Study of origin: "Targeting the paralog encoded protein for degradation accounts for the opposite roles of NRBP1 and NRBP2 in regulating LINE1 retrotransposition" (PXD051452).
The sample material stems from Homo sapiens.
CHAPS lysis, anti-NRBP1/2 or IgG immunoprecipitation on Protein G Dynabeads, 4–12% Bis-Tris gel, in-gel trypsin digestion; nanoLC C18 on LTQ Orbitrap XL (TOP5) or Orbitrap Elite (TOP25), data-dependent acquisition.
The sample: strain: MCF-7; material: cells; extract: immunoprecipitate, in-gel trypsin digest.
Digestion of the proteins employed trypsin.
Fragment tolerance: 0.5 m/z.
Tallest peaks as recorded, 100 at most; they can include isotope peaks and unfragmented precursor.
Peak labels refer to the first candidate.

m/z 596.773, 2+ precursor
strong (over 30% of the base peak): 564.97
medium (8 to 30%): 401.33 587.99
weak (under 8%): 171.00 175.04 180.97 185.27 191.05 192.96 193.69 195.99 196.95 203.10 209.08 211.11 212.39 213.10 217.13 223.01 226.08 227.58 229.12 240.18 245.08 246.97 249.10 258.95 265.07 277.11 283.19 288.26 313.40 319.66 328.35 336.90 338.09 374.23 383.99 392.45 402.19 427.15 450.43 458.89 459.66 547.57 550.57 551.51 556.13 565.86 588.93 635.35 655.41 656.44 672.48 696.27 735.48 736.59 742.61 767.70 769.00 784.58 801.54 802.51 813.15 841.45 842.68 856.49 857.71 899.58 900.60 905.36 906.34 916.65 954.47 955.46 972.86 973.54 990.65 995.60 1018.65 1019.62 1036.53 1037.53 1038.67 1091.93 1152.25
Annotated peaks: y(6)^2 = 401.33; y(7)^2 = 458.89; precursor-H2O^2 = 587.99
Sequence: M[Oxidation]EDENNRLR
Chance of being right: 90%
Mods: oxidation on M1
Calculated monoisotopic mass: 1191.5302 Da
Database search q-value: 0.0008
Taxon: Homo sapiens
Residues whose order the peaks leave open: M1-E2, E4-R9